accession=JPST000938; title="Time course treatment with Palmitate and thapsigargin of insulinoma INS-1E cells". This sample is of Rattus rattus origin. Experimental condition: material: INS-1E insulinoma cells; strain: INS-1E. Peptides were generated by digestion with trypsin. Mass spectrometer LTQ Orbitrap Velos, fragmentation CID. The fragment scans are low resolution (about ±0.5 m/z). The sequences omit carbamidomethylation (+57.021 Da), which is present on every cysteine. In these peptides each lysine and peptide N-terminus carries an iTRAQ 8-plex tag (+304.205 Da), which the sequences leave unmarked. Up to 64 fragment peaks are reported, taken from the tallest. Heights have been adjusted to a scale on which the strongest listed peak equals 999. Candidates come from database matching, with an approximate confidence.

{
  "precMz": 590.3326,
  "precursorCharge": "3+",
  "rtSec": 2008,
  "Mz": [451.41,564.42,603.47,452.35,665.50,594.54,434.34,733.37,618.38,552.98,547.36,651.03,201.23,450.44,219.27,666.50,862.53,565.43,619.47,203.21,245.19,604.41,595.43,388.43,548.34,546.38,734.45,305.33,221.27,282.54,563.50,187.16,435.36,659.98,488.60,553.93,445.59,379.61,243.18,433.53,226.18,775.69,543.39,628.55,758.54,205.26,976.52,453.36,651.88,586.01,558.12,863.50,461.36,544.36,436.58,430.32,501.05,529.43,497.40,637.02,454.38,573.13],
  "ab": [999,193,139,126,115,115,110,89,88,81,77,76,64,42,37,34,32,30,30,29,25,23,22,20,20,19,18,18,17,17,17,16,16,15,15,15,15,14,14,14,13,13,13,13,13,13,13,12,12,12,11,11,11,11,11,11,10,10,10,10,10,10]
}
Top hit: ELADENQTLK
Estimated confidence: 99%
Modifications: only the fixed ones | Calculated monoisotopic mass: 1767.9828 Da | Mass error: -3.9 ppm | Protein: NSFL1 cofactor p47 (Nsfl1c, O35987) | Protein positions: 347-356 | Observed mass: 1767.976 Da
Peak identities: b1 or y1-NH3 434.34; y1 451.41; y1 iso1 452.35; b7^2+ 552.98; y2 564.42; y2 iso1 565.43; b8-H2O^2+ 594.54; b8^2+ 603.47; b3 618.38; b3 iso1 619.47; b9-H2O^2+ 651.03; y3 665.50; y3 iso1 666.50; b4 733.37; b4 iso1 734.45; b5 862.53; b5 iso1 863.50